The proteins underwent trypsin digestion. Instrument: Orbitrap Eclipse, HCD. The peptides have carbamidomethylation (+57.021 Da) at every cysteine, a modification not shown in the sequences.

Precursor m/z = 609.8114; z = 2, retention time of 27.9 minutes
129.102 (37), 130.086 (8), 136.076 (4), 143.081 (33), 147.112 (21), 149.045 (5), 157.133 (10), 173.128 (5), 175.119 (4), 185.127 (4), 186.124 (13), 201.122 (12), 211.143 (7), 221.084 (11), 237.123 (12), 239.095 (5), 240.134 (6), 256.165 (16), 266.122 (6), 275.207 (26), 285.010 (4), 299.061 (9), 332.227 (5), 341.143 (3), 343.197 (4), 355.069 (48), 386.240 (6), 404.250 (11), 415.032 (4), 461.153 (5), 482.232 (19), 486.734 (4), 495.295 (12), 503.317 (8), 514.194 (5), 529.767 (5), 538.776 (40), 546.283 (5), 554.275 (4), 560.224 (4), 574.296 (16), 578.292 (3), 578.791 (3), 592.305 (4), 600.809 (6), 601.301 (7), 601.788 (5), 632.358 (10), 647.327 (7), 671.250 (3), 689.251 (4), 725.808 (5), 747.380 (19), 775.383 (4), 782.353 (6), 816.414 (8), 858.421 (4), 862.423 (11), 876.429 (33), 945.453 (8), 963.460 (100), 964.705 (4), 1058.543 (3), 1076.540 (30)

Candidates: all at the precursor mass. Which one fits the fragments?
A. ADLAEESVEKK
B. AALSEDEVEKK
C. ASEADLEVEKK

The answer is B, AALSEDEVEKK. Matches among the b and y ions: 5 for A, 15 for B and 6 for C.

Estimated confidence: 99%
Fragment matches: [(963.460, "y8+"), (538.776, "y9++"), (129.102, "y1-H2O+"), (876.429, "y7+"), (143.081, "b2+"), (1076.540, "y9+"), (275.207, "y2+"), (147.112, "y1+"), (747.380, "y6+"), (482.232, "y8++"), (574.296, "y10++"), (256.165, "b3+"), (201.122, "int LS"), (404.250, "y3+"), (157.133, "int AL-CO"), (632.358, "y5+"), (945.453, "y8-H2O+"), (130.086, "y1-NH3+"), (503.317, "y4+"), (601.301, "p-NH3++"), (600.809, "p-H2O++"), (386.240, "y3-H2O+"), (461.153, "int SEDE"), (529.767, "y9-H2O++"), (173.128, "int LS-CO"), (858.421, "y7-H2O+"), (185.127, "int AL"), (343.197, "b4+"), (1058.543, "y9-H2O+")]